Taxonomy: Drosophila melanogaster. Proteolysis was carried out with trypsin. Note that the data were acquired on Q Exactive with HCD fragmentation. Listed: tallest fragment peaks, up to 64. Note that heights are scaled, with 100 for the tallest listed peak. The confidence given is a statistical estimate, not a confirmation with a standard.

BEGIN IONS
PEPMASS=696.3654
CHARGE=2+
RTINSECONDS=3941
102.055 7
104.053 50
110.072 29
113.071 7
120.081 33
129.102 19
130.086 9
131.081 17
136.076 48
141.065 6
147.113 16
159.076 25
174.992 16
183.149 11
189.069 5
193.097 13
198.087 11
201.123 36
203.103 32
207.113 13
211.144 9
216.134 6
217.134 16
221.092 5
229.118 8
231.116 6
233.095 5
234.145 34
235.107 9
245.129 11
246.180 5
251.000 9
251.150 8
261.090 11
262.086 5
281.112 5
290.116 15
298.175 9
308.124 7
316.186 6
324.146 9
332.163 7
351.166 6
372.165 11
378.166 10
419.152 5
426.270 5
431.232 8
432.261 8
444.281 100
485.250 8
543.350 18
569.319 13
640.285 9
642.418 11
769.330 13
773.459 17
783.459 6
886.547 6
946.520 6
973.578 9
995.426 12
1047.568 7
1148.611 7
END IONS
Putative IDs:
1. TGMESLMVVPISK | 99%
Modifications: none | Chemical formula: C60H106N14O19S2 | Mass error: -2.7 ppm | Bonds covered: 10 of 12 | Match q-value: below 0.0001 | Protein's organism: Drosophila melanogaster
What each peak is:
102.06 imm(E)
104.05 imm(M)
129.10 y(1)-H2O
130.09 y(1)-NH3
131.08 a(2)
141.07 b(2)-H2O
147.11 y(1)
159.08 b(2)
216.13 y(2)-H2O
234.15 y(2)
290.12 b(3)
298.18 internal-PIS
332.16 internal-SLM
426.27 y(4)-H2O
431.23 internal-SLMV
444.28 y(4)
543.35 y(5)
642.42 y(6)
773.46 y(7)
886.55 y(8)
973.58 y(9)